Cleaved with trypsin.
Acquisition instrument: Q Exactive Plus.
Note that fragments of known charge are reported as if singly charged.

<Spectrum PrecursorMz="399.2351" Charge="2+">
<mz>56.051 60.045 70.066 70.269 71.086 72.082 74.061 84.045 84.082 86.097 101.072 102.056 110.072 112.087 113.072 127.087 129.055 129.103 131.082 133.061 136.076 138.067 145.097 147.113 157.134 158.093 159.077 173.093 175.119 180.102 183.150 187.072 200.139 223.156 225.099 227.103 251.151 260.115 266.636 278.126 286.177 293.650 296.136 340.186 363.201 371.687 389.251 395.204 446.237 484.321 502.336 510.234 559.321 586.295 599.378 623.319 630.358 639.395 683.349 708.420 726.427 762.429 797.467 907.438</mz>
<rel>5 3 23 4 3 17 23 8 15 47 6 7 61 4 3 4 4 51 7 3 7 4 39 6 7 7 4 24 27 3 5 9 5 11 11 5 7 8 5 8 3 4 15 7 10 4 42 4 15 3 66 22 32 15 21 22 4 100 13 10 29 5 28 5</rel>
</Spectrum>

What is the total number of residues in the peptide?
7 amino acid residues.

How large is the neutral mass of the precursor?
With 1.00728 as the proton mass, (m/z − 1.00728) × 2 = 796.456 Da.

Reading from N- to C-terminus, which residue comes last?
R, that is, arginine.

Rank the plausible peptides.
ASHITLR [0.98]

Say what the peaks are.
- y5, 639.395
- y4, 502.336
- immonium H, 110.072
- immonium L/I, 86.097
- y3, 389.251
- y6, 726.427
- precursor, 797.467
- y1, 175.119
- immonium T, 74.061
- b3, 296.136
- SH internal, 225.099
- HI-28 internal, 223.156
- y6-18, 708.420
- b3-18, 278.126
- HI internal, 251.151
- y1-17, 158.093
- a2, 131.082
- b2, 159.077
- immonium R-17, 112.087
- immonium S, 60.045
- y4-18, 484.321

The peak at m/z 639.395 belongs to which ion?
It is y5 at m/z 639.395: the last 5 residues (HITLR), charge 1+.

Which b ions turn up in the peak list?
b2 and b3.

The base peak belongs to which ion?
The peak at m/z 639.395 is assigned to y5, which represents the last 5 residues (HITLR), charge 1+.

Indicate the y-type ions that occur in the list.
y1, y3, y4, y5 and y6.